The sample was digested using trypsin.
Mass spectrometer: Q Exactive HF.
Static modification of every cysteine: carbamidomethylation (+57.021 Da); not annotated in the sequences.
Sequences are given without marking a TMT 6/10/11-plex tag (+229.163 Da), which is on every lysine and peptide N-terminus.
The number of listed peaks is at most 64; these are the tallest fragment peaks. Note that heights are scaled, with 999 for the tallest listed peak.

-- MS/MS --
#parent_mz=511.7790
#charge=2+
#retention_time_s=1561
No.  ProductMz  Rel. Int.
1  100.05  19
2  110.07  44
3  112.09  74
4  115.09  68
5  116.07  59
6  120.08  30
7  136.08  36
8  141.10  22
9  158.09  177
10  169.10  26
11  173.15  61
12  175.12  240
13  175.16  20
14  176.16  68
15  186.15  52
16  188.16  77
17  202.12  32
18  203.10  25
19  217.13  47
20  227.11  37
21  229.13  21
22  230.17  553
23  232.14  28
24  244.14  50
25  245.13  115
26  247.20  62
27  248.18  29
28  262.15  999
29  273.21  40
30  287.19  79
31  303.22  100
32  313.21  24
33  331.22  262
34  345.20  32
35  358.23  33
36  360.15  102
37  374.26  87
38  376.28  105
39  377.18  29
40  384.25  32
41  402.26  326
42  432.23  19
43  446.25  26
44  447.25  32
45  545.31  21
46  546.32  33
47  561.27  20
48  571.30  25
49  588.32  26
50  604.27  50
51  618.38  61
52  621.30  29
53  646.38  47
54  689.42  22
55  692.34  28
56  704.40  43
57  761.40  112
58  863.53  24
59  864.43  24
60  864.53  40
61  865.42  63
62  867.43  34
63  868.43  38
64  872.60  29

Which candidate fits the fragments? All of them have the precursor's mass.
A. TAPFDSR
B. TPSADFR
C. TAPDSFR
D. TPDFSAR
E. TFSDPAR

Chosen: A (TAPFDSR).

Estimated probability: 99%
Explained peaks: 112.09 imm. R-NH3, 120.08 imm. F, 141.10 internal AP-CO, 158.09 y1-NH3, 169.10 internal AP, 175.12 y1, 230.17 tag ion, 244.14 y2-H2O, 245.13 y2-NH3, 262.15 y2, 303.22 a1, 331.22 b1, 360.15 y3-NH3, 374.26 a2, 377.18 y3, 384.25 b2-H2O, 402.26 b2, 604.27 y5-NH3, 618.38 a4, 621.30 y5, 646.38 b4, 692.34 y6, 761.40 b5